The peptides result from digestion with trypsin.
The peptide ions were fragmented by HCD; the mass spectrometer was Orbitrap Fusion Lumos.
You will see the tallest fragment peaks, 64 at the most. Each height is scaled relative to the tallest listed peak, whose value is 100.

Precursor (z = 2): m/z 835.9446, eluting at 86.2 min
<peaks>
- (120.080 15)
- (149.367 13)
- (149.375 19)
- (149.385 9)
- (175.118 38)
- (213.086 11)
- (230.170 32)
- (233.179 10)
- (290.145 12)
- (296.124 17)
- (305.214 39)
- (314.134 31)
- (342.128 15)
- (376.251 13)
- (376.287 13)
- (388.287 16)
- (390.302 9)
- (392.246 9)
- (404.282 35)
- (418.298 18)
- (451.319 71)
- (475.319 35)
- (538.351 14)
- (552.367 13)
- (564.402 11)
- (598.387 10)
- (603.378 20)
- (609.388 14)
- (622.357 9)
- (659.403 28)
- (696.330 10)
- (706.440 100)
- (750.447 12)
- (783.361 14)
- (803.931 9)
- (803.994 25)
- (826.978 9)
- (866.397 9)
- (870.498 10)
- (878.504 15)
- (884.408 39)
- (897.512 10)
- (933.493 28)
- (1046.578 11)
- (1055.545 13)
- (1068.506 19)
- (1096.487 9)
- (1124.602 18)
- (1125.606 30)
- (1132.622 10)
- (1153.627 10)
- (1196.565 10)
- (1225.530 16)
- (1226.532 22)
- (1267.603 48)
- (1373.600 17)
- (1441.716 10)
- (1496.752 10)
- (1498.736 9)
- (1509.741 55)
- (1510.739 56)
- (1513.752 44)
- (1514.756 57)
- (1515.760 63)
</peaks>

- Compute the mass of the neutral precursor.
  Neutral mass: 1669.875 Da; formula: (m/z − 1.00728) × 2.

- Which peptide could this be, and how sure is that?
    (tmtpro)-VAQFQFQVEDR | very strong, 99%

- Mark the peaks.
  - imm. F, 120.08
- y1+, 175.12
- y2+, 290.15
- cleaved tag, 305.21
- a1+, 376.29
- b1+, 404.28
- b2+, 475.32
- b3+, 603.38
- b4+, 750.45
- b5+, 878.50
- y8+, 1068.51
- b7+, 1153.63
- y9+, 1196.57
- y10+, 1267.60
Probably mixed in: (tmtpro)-SC(cam)GSSTPDEFPTDIPGTK(tmtpro) [z=3] - y1+ 451.32, y2+ 552.37, y3+ 609.39, b4+ 696.33, y4+ 706.44, b5+ 783.36, b6+ 884.41, b8+ 1096.49, b9+ 1225.53